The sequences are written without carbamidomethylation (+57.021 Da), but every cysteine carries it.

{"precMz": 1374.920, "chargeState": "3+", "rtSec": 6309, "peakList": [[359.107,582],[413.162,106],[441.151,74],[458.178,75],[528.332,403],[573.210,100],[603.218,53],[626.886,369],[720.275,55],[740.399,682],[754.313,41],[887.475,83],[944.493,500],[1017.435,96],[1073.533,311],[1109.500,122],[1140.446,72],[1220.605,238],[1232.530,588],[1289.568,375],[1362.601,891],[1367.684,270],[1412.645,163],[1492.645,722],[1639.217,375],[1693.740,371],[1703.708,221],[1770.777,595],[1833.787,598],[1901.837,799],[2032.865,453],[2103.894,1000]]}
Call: DNEVDFQEYCVFLSCIAMMCNEFFEGFPDKQPR
Assignment confidence: confident, 99%
Mods: only the fixed ones; Elemental formula: C181H260N44O57S5; Bonds covered: 16 of 32; Neutral mass: 4121.738 Da; Order taken from the database: D1-D5, Q7-Y9, C10-V11, F12-L13, S14-I16, C20-E22, P28-D29, K30-R33
Labelled peaks: y4 528.332, b5 573.210, b6 720.275, y6 740.399, y7 887.475, y8 944.493, y9 1073.533, b9 1140.446, y10 1220.605, y20++ 1232.530, y22++ 1362.601, y11 1367.684, y27-NH3++ 1693.740, y14 1770.777, y15 1901.837, y16 2032.865, y17 2103.894

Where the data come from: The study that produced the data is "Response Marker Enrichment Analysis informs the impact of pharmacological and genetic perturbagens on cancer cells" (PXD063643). Organism(s): Homo sapiens. Sample conditions: strain: MV4-11; material: acute myeloid leukaemia cell line cells; health: acute myeloid leukaemia; extract: phosphopeptide enrichment (TiO2). Enzyme used for proteolysis: trypsin. Spectrometer: Q Exactive.